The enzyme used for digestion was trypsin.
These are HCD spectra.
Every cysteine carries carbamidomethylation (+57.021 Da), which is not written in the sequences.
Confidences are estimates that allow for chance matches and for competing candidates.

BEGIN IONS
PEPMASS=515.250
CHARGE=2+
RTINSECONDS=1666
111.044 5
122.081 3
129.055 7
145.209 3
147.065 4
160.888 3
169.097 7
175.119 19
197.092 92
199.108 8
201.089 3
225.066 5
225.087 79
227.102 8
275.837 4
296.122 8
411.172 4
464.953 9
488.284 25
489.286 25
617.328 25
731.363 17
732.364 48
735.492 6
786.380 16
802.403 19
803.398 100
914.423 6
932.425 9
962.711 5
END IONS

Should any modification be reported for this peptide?
Affirmative: deamidation on N4.

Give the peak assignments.
  803.40 y7+
  732.36 y6+
  617.33 y5+
  488.28 y4+
  175.12 y1+
  932.43 y8+
  227.10 b2+
  199.11 a2+
  914.42 y8-H2O+
  201.09 int. EA

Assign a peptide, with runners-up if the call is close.
1. PEAN[Deamidated]EALER | 0.90

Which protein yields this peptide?
Chloride intracellular channel protein 4 (CLIC4, Q9Y696), residues 134 to 142.

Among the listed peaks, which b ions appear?
b2.

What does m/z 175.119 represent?
The peak at m/z 175.119 is assigned to y1+, which represents the last residue (R), charge 1+.